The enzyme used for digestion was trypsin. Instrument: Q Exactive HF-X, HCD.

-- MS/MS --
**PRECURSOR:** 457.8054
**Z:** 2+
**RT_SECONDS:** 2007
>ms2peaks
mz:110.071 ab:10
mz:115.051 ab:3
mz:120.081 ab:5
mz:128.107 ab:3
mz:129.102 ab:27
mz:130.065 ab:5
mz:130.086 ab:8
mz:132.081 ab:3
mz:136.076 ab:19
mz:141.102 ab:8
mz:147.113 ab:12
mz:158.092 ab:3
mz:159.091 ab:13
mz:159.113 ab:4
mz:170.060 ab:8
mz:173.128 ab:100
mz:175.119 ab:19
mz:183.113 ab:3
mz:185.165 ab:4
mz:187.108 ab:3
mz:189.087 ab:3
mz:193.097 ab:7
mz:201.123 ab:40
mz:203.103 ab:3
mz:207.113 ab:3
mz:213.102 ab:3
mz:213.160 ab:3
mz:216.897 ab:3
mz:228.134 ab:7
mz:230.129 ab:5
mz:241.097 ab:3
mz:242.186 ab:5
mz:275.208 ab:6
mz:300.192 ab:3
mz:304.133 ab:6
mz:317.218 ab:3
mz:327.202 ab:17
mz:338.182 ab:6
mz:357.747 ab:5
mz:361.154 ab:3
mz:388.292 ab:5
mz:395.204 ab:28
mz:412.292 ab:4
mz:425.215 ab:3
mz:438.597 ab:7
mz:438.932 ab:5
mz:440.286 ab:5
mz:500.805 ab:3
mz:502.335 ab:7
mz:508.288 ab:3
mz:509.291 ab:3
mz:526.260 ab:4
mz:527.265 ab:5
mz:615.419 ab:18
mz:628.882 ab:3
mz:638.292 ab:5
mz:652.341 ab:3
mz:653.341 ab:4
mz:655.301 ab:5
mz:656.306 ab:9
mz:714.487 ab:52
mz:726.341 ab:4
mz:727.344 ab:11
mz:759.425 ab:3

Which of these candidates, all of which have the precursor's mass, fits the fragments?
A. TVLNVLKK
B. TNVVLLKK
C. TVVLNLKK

Option C, TVVLNLKK.

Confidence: 0.99
Marked peaks: 147.113 y1 +K | 275.208 y2 +K | 388.292 y3 +L | 502.335 y4 +N | 615.419 y5 +L | 714.487 y6 +V | 357.747 y6++ | 201.123 b2 +TV | 300.192 b3 +V | 129.102 y1-H2O | 130.086 y1-NH3 | 183.113 b2-H2O | 173.128 a2 | 185.165 internal-VL-CO | 213.160 internal-VL | 228.134 internal-LN | 242.186 internal-LK | 327.202 internal-VLN | 440.286 internal-VLNL
Probable co-eluting peptide: WAETSYR (2+, m/z 456.71): 175.119 y1 | 338.182 y2 | 425.215 y3 | 526.260 y4 | 655.301 y5 | 726.341 y6